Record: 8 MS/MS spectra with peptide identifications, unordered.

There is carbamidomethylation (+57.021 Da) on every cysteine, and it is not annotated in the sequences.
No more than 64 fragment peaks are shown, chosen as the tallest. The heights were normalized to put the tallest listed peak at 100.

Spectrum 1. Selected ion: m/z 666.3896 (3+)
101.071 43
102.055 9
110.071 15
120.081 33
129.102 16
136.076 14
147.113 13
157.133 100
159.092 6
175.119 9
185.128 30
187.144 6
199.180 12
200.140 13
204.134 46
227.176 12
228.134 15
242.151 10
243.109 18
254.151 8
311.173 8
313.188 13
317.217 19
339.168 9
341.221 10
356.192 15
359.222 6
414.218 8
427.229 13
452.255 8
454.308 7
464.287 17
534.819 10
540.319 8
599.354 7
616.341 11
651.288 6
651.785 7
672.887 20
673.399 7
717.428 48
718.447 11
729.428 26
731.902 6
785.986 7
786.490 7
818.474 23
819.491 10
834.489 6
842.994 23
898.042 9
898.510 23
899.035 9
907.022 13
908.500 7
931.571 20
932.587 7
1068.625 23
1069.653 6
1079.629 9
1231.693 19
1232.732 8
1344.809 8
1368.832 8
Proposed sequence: ALQNIILYHLTPGVFIGK
Posterior probability: 99%
PTMs: none
Precursor mass error: -2.0 ppm
Stretches of unproven order: A1-L2, P12-V14
Peak annotations:
101.071 43 Q immonium
102.055 9 none
110.071 15 H immonium
120.081 33 F immonium
129.102 16 y1-18
136.076 14 Y immonium
147.113 13 y1
157.133 100 a2
159.092 6 none
175.119 9 none
185.128 30 b2
187.144 6 none
199.180 12 int(II-28)
200.140 13 int(NI-28)
204.134 46 y2
227.176 12 int(II)
228.134 15 int(NI)
242.151 10 int(LQ)
243.109 18 int(QN)
254.151 8 int(PGV)
311.173 8 none
313.188 13 b3
317.217 19 y3
339.168 9 none
341.221 10 int(NII)
356.192 15 int(LQN)
359.222 6 y7^2
414.218 8 none
427.229 13 b4
452.255 8 none
454.308 7 none
464.287 17 y4
534.819 10 y10^2
540.319 8 b5
599.354 7 none
616.341 11 y11^2
651.288 6 none
651.785 7 none
672.887 20 y12^2
673.399 7 none
717.428 48 y7
718.447 11 none
729.428 26 y13^2
731.902 6 none
785.986 7 y14^2
786.490 7 y14^2 M+1
818.474 23 y8
819.491 10 none
834.489 6 y15-17^2
842.994 23 y15^2
898.042 9 none
898.510 23 y16-17^2
899.035 9 none
907.022 13 y16^2
908.500 7 none
931.571 20 y9
932.587 7 none
1068.625 23 y10
1069.653 6 none
1079.629 9 none
1231.693 19 y11
1232.732 8 none
1344.809 8 none
1368.832 8 none

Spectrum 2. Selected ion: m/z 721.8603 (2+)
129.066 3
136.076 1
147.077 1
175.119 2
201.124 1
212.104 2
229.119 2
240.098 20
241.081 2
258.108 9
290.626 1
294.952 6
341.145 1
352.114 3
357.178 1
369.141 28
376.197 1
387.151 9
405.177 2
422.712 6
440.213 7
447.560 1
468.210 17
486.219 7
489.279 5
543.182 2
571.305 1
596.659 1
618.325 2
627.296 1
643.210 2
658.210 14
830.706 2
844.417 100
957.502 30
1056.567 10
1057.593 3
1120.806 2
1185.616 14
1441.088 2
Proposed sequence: EQEVLPEELSNR
Posterior probability: 99%
PTMs: none
Precursor mass error: +0.8 ppm
Stretches of unproven order: E1-Q2, P6-E7, S10-N11
Peak annotations:
129.066 3 none
136.076 1 none
147.077 1 none
175.119 2 y1
201.124 1 int(LS)
212.104 2 none
229.119 2 int(EV)
240.098 20 b2-18
241.081 2 b2-17
258.108 9 b2
290.626 1 none
294.952 6 none
341.145 1 none
352.114 3 none
357.178 1 int(QEV)
369.141 28 b3-18
376.197 1 y3
387.151 9 b3
405.177 2 none
422.712 6 y7^2
440.213 7 none
447.560 1 none
468.210 17 b4-18
486.219 7 b4
489.279 5 y4
543.182 2 none
571.305 1 none
596.659 1 none
618.325 2 y5
627.296 1 none
643.210 2 none
658.210 14 none
830.706 2 none
844.417 100 y7
957.502 30 y8
1056.567 10 y9
1057.593 3 none
1120.806 2 none
1185.616 14 y10
1441.088 2 none

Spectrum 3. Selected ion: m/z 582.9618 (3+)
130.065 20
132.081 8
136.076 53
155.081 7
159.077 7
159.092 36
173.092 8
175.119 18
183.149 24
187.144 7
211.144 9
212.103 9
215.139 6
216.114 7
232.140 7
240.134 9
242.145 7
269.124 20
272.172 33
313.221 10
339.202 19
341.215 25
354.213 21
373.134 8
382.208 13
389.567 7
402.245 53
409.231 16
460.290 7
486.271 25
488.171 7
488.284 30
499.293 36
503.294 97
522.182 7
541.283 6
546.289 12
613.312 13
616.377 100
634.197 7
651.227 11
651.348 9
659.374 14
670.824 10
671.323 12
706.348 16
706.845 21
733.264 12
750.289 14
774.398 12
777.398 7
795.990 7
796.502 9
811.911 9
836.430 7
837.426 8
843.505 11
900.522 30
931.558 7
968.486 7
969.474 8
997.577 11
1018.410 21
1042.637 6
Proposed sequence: YDNEEVPGGGIITGIGR
Posterior probability: 99%
PTMs: none
Precursor mass error: +2.9 ppm
Stretches of unproven order: Y1-E4, G14-I15
Peak annotations:
130.065 20 none
132.081 8 none
136.076 53 Y immonium
155.081 7 int(PG)
159.077 7 int(TG)
159.092 36 none
173.092 8 none
175.119 18 y1
183.149 24 none
187.144 7 int(IT-28)
211.144 9 none
212.103 9 int(PGG)
215.139 6 int(IT)
216.114 7 none
232.140 7 y2
240.134 9 none
242.145 7 none
269.124 20 int(PGGG)
272.172 33 none
313.221 10 none
339.202 19 none
341.215 25 int(GGII)
354.213 21 none
373.134 8 int(NEE)
382.208 13 int(PGGGI)
389.567 7 none
402.245 53 y4
409.231 16 none
460.290 7 none
486.271 25 y5-17
488.171 7 none
488.284 30 none
499.293 36 y11^2
503.294 97 y5
522.182 7 b4
541.283 6 none
546.289 12 none
613.312 13 none
616.377 100 y6
634.197 7 b5-17
651.227 11 b5
651.348 9 none
659.374 14 none
670.824 10 none
671.323 12 none
706.348 16 none
706.845 21 none
733.264 12 b6-17
750.289 14 b6
774.398 12 none
777.398 7 none
795.990 7 none
796.502 9 none
811.911 9 none
836.430 7 none
837.426 8 none
843.505 11 y9
900.522 30 y10
931.558 7 none
968.486 7 none
969.474 8 none
997.577 11 y11
1018.410 21 b10
1042.637 6 none

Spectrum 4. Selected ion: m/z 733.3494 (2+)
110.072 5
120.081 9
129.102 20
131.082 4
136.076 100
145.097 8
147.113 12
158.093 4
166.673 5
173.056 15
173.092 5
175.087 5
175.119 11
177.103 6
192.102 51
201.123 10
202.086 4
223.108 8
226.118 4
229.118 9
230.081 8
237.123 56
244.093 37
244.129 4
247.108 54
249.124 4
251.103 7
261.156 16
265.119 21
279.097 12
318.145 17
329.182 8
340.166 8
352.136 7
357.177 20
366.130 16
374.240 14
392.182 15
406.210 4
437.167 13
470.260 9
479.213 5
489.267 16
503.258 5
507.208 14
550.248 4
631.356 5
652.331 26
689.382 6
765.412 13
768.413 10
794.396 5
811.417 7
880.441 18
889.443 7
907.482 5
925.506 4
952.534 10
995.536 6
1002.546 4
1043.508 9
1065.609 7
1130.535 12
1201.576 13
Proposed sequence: YTASYDIYDLNK
Posterior probability: 99%
PTMs: none
Precursor mass error: +4.8 ppm
Stretches of unproven order: Y1-T2
Peak annotations:
110.072 5 none
120.081 9 none
129.102 20 y1-18
131.082 4 none
136.076 100 Y immonium
145.097 8 int(TA-28)
147.113 12 y1
158.093 4 none
166.673 5 none
173.056 15 none
173.092 5 int(TA)
175.087 5 none
175.119 11 none
177.103 6 none
192.102 51 none
201.123 10 int(DI-28)
202.086 4 none
223.108 8 int(SY-28)
226.118 4 none
229.118 9 int(DI)
230.081 8 none
237.123 56 a2
244.093 37 none
244.129 4 y2-17
247.108 54 b2-18
249.124 4 none
251.103 7 int(SY)
261.156 16 y2
265.119 21 b2
279.097 12 int(YD)
318.145 17 b3-18
329.182 8 none
340.166 8 none
352.136 7 none
357.177 20 none
366.130 16 int(SYD)
374.240 14 y3
392.182 15 int(YDI)
406.210 4 none
437.167 13 int(ASYD)
470.260 9 none
479.213 5 int(SYDI)
489.267 16 y4
503.258 5 none
507.208 14 int(DIYD)
550.248 4 none
631.356 5 none
652.331 26 y5
689.382 6 none
765.412 13 y6
768.413 10 none
794.396 5 none
811.417 7 none
880.441 18 y7
889.443 7 none
907.482 5 none
925.506 4 none
952.534 10 none
995.536 6 none
1002.546 4 none
1043.508 9 y8
1065.609 7 none
1130.535 12 y9
1201.576 13 y10

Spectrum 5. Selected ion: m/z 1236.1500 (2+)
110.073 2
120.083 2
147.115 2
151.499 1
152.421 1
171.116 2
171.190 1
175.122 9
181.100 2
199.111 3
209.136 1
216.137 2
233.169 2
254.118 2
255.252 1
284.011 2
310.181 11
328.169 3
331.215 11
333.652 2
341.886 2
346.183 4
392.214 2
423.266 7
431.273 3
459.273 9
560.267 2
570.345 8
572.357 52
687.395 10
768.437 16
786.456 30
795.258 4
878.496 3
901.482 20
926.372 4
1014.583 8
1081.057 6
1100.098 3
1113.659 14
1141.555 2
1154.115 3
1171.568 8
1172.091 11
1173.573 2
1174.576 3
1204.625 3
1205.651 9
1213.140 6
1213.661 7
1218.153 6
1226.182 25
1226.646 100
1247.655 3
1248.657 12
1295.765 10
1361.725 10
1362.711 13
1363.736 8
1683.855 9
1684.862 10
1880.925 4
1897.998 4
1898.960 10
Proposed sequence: AVQAVQAM[+15.9949]NRICVLDVDLQGVR
Posterior probability: 90%
PTMs: oxidation on M8
Precursor mass error: +2.8 ppm
Stretches of unproven order: A1-V2, Q3-C12, G20-V21
Peak annotations:
110.073 2 none
120.083 2 none
147.115 2 none
151.499 1 none
152.421 1 none
171.116 2 b2
171.190 1 none
175.122 9 y1
181.100 2 none
199.111 3 none
209.136 1 none
216.137 2 none
233.169 2 none
254.118 2 none
255.252 1 none
284.011 2 none
310.181 11 none
328.169 3 none
331.215 11 y3
333.652 2 none
341.886 2 none
346.183 4 none
392.214 2 none
423.266 7 none
431.273 3 none
459.273 9 y4
560.267 2 none
570.345 8 none
572.357 52 y5
687.395 10 y6
768.437 16 y7-18
786.456 30 y7
795.258 4 none
878.496 3 none
901.482 20 y8
926.372 4 none
1014.583 8 y9
1081.057 6 none
1100.098 3 none
1113.659 14 y10
1141.555 2 none
1154.115 3 none
1171.568 8 none
1172.091 11 none
1173.573 2 none
1174.576 3 none
1204.625 3 none
1205.651 9 none
1213.140 6 none
1213.661 7 none
1218.153 6 none
1226.182 25 none
1226.646 100 none
1247.655 3 none
1248.657 12 none
1295.765 10 none
1361.725 10 none
1362.711 13 none
1363.736 8 none
1683.855 9 none
1684.862 10 none
1880.925 4 none
1897.998 4 none
1898.960 10 none

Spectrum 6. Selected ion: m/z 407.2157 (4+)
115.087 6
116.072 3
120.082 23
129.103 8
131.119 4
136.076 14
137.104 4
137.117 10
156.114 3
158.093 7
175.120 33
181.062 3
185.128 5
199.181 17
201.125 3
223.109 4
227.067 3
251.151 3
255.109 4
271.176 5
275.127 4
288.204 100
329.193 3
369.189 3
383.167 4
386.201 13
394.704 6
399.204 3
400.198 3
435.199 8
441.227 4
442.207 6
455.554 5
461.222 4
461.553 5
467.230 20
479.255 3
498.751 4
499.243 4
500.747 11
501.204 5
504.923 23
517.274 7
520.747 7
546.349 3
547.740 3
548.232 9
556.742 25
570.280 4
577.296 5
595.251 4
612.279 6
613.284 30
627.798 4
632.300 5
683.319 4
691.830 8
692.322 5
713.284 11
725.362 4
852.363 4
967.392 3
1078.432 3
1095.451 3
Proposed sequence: LIQDRPDRDNDLR
Posterior probability: 99%
PTMs: none
Precursor mass error: +3.4 ppm
Stretches of unproven order: Q3-D4, P6-D7, N10-D11
Peak annotations:
115.087 6 none
116.072 3 none
120.082 23 none
129.103 8 none
131.119 4 none
136.076 14 none
137.104 4 none
137.117 10 none
156.114 3 none
158.093 7 y1-17
175.120 33 y1
181.062 3 none
185.128 5 none
199.181 17 a2
201.125 3 none
223.109 4 none
227.067 3 none
251.151 3 none
255.109 4 none
271.176 5 y2-17
275.127 4 none
288.204 100 y2
329.193 3 none
369.189 3 int(DRP)
383.167 4 none
386.201 13 y9^3
394.704 6 y6^2
399.204 3 none
400.198 3 int(QDR)
435.199 8 none
441.227 4 none
442.207 6 none
455.554 5 none
461.222 4 none
461.553 5 none
467.230 20 y11^3
479.255 3 none
498.751 4 none
499.243 4 none
500.747 11 y8^2
501.204 5 int(DRDN)
504.923 23 y12^3
517.274 7 y4
520.747 7 none
546.349 3 none
547.740 3 none
548.232 9 none
556.742 25 none
570.280 4 y9-17^2
577.296 5 none
595.251 4 none
612.279 6 none
613.284 30 none
627.798 4 y10-17^2
632.300 5 y5
683.319 4 none
691.830 8 y11-17^2
692.322 5 none
713.284 11 int(PDRDND)
725.362 4 none
852.363 4 none
967.392 3 none
1078.432 3 none
1095.451 3 none

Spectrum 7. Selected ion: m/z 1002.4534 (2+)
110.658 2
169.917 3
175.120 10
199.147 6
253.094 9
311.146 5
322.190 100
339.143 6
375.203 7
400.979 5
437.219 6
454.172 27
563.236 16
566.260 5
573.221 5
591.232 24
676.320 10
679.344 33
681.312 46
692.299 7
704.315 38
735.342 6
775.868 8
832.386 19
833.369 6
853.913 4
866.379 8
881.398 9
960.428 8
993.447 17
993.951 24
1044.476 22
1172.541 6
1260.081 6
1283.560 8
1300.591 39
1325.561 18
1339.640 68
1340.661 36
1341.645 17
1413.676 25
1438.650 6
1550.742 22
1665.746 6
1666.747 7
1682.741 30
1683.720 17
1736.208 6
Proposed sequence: GGSHDHIQQYSDIEDFR
Posterior probability: 99%
PTMs: none
Precursor mass error: +7.6 ppm
Stretches of unproven order: G1-H4, S11-D12
Peak annotations:
110.658 2 none
169.917 3 none
175.120 10 y1
199.147 6 none
253.094 9 int(HD)
311.146 5 none
322.190 100 y2
339.143 6 b4
375.203 7 none
400.979 5 none
437.219 6 y3
454.172 27 b5
563.236 16 a6
566.260 5 y4
573.221 5 b6-18
591.232 24 b6
676.320 10 a7
679.344 33 y5
681.312 46 none
692.299 7 none
704.315 38 b7
735.342 6 none
775.868 8 y12^2
832.386 19 b8
833.369 6 y13^2
853.913 4 none
866.379 8 none
881.398 9 y7
960.428 8 b9
993.447 17 p-18^2
993.951 24 p-17^2
1044.476 22 y8
1172.541 6 y9
1260.081 6 none
1283.560 8 y10-17
1300.591 39 y10
1325.561 18 b12
1339.640 68 none
1340.661 36 none
1341.645 17 none
1413.676 25 y11
1438.650 6 b13
1550.742 22 y12
1665.746 6 y13
1666.747 7 y13 M+1
1682.741 30 b15
1683.720 17 none
1736.208 6 none

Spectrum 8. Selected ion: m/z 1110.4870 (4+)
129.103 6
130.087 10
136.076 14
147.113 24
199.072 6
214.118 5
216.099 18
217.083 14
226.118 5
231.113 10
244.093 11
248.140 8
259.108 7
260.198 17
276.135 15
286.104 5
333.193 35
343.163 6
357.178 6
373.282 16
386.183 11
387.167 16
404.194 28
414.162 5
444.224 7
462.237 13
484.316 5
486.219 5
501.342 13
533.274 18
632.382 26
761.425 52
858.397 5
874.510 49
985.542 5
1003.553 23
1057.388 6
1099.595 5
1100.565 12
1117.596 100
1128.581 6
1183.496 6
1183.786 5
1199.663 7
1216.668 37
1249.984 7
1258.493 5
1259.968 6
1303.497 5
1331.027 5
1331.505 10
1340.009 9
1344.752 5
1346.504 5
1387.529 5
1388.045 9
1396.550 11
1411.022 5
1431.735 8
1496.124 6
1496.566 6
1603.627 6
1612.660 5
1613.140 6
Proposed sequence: DWAVHIPEEDQRDGCECEMGTYLSESQVNEIEMQLLK
Posterior probability: 90%
PTMs: only the fixed ones
Precursor mass error: -7.0 ppm
Stretches of unproven order: D1-T21, Y22-Q27
Peak annotations:
129.103 6 y1-18
130.087 10 y1-17
136.076 14 Y immonium
147.113 24 y1
199.072 6 int(SE-18)
214.118 5 int(VN)
216.099 18 int(SQ)
217.083 14 int(SE)
226.118 5 none
231.113 10 none
244.093 11 int(DQ)
248.140 8 none
259.108 7 none
260.198 17 y2
276.135 15 none
286.104 5 none
333.193 35 none
343.163 6 int(VNE)
357.178 6 int(NEI)
373.282 16 y3
386.183 11 none
387.167 16 none
404.194 28 none
414.162 5 none
444.224 7 none
462.237 13 none
484.316 5 y4-17
486.219 5 int(NEIE)
501.342 13 y4
533.274 18 none
632.382 26 y5
761.425 52 y6
858.397 5 none
874.510 49 y7
985.542 5 y8-18
1003.553 23 y8
1057.388 6 none
1099.595 5 y9-18
1100.565 12 y9-17
1117.596 100 y9
1128.581 6 none
1183.496 6 none
1183.786 5 none
1199.663 7 none
1216.668 37 y10
1249.984 7 b21-17^2
1258.493 5 b21^2
1259.968 6 none
1303.497 5 none
1331.027 5 b22-18^2
1331.505 10 none
1340.009 9 none
1344.752 5 none
1346.504 5 none
1387.529 5 none
1388.045 9 none
1396.550 11 none
1411.022 5 none
1431.735 8 none
1496.124 6 none
1496.566 6 none
1603.627 6 none
1612.660 5 none
1613.140 6 none

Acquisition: The sample was prepared from Homo sapiens. Ion dissociation was performed by HCD.